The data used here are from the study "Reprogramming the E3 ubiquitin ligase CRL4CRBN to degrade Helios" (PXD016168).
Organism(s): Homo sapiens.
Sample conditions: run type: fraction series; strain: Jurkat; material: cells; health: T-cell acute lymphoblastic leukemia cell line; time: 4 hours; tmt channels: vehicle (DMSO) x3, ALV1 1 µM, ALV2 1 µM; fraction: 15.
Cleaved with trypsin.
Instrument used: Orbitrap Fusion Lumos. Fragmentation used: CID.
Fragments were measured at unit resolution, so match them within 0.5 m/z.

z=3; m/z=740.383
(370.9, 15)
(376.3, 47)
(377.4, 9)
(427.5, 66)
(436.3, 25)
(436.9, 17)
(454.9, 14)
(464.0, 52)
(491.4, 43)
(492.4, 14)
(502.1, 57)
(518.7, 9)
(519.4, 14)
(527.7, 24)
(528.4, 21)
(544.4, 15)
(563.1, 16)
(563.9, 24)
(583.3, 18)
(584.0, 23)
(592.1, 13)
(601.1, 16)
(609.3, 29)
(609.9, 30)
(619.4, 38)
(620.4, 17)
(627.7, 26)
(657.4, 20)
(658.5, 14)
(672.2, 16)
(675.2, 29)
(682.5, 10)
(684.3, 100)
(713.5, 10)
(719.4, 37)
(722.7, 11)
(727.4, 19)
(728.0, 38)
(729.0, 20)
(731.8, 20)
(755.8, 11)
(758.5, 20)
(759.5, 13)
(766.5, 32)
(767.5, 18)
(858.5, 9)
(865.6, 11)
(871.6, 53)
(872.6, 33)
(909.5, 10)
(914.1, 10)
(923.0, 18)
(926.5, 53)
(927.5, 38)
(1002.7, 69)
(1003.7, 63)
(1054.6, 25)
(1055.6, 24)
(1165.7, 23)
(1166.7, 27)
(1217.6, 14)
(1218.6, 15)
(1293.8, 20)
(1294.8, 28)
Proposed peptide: (+229.16)-SNILTLMYQC(+57.02)M(+15.99)QDK(+229.16) (99%)
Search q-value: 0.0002
From protein: Transportin-1 (TNPO1, Q92973)
Position in protein: 674-687
Organism: Homo sapiens
Order not shown by the fragments: S1-I3
Peak assignments:
(370.9, 15) = unassigned
(376.3, 47) = y1
(377.4, 9) = y1 M+1
(427.5, 66) = unassigned
(436.3, 25) = unassigned
(436.9, 17) = unassigned
(454.9, 14) = unassigned
(464.0, 52) = y5++
(491.4, 43) = y2
(492.4, 14) = y2 M+1
(502.1, 57) = b7++
(518.7, 9) = unassigned
(519.4, 14) = unassigned
(527.7, 24) = unassigned
(528.4, 21) = unassigned
(544.4, 15) = b3
(563.1, 16) = unassigned
(563.9, 24) = unassigned
(583.3, 18) = b8++
(584.0, 23) = unassigned
(592.1, 13) = unassigned
(601.1, 16) = unassigned
(609.3, 29) = y7++
(609.9, 30) = unassigned
(619.4, 38) = y3
(620.4, 17) = y3 M+1
(627.7, 26) = unassigned
(657.4, 20) = b4
(658.5, 14) = unassigned
(672.2, 16) = unassigned
(675.2, 29) = y8++
(682.5, 10) = unassigned
(684.3, 100) = unassigned
(713.5, 10) = unassigned
(719.4, 37) = unassigned
(722.7, 11) = unassigned
(727.4, 19) = b10++
(728.0, 38) = unassigned
(729.0, 20) = unassigned
(731.8, 20) = unassigned
(755.8, 11) = unassigned
(758.5, 20) = b5
(759.5, 13) = unassigned
(766.5, 32) = y4
(767.5, 18) = y4 M+1
(858.5, 9) = unassigned
(865.6, 11) = unassigned
(871.6, 53) = b6
(872.6, 33) = b6 M+1
(909.5, 10) = y5-NH3
(914.1, 10) = unassigned
(923.0, 18) = unassigned
(926.5, 53) = y5
(927.5, 38) = y5 M+1
(1002.7, 69) = b7
(1003.7, 63) = unassigned
(1054.6, 25) = y6
(1055.6, 24) = unassigned
(1165.7, 23) = b8
(1166.7, 27) = unassigned
(1217.6, 14) = y7
(1218.6, 15) = unassigned
(1293.8, 20) = b9
(1294.8, 28) = unassigned